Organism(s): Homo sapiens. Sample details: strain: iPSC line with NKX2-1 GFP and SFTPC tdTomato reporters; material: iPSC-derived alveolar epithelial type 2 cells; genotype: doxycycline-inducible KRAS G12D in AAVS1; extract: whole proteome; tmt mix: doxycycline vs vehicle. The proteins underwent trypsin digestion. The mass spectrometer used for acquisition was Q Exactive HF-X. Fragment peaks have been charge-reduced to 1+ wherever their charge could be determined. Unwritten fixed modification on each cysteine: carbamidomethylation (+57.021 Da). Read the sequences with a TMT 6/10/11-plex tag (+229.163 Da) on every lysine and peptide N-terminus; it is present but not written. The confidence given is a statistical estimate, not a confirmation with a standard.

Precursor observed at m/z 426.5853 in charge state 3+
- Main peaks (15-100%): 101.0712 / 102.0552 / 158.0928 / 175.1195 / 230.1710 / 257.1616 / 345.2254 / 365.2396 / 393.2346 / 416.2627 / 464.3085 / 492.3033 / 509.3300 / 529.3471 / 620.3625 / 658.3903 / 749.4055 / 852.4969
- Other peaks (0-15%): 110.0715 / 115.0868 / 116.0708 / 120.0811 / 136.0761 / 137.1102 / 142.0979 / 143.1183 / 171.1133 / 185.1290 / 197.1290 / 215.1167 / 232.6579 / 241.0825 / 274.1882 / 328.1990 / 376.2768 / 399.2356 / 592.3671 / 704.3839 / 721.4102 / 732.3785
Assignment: YVQELAAVR
Match confidence: almost certain, 99%
Chemical formula: C55[13C]4H97N14[15N]O16
Monoisotopic mass: 1276.7342 Da
Precursor error: -0.1 ppm
Labelled peaks:
101.0712 Imm-Q
102.0552 Imm-E
136.0761 Imm-Y
143.1183 internal AV-CO
158.0928 y1-NH3
171.1133 internal AV
175.1195 y1
185.1290 internal LA
230.1710 whole tag
257.1616 y2-NH3
274.1882 y2
328.1990 y3-NH3
345.2254 y3
365.2396 a1
393.2346 b1
399.2356 y4-NH3
416.2627 y4
464.3085 a2
492.3033 b2
529.3471 y5
592.3671 a3
620.3625 b3
658.3903 y6
721.4102 a4
732.3785 b4-NH3
749.4055 b4